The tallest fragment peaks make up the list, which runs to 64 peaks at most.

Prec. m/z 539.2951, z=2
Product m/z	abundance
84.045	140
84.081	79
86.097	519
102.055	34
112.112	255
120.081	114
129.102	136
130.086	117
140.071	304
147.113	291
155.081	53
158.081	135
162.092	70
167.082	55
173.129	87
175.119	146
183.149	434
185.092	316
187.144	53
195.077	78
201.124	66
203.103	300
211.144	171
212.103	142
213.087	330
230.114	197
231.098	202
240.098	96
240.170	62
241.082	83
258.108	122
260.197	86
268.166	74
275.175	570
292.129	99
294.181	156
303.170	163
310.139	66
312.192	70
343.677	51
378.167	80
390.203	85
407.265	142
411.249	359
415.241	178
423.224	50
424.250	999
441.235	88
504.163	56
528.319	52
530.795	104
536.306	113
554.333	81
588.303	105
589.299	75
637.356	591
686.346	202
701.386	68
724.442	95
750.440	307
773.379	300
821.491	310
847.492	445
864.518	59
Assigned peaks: y1 +K at 147.113, y2 +L at 260.197, y3 +F at 407.265, y4 +E at 536.306, y5 +T at 637.356, y6 +L at 750.440, y7 +P at 847.492, y7^2 at 424.250, b2 +ET at 231.098, b4 +PL at 441.235, y1-H2O at 129.102, y1-NH3 at 130.086, y7-H2O^2 at 415.241, b2-H2O at 213.087, b3-H2O at 310.139, b4-H2O at 423.224, a1 at 102.055, a2 at 203.103, int(PL-CO) at 183.149, int(PL) at 211.144, int(TPL-H2O) at 294.181, int(TPL) at 312.192, int(TEF) at 378.167, int(EFL) at 390.203, int(PLTEF) at 588.303, int(PLTEFL) at 701.386, imm E-H2O at 84.045, imm K-NH3 at 84.081, imm L/I at 86.097, imm F at 120.081
Peptide call: ETPLTEFLK - confident, 99%
Calculated mass: 1076.5754 Da | Precursor mass error: +0.3 ppm | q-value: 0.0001 | From protein: Bifunctional arginine dihydrolase/ornithine cyclodeaminase ArgZ (argZ, P74535) | Residues: 249-257 | Taxon: Synechocystis sp. | Precursor neutral mass: 1076.576 Da | Order taken from the database: E1-T2

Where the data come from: The sample comes from Synechocystis sp. PCC 6803 substr. GT-I. The proteins had been digested by trypsin. Fragment spectra were generated by HCD and measured on Q Exactive HF.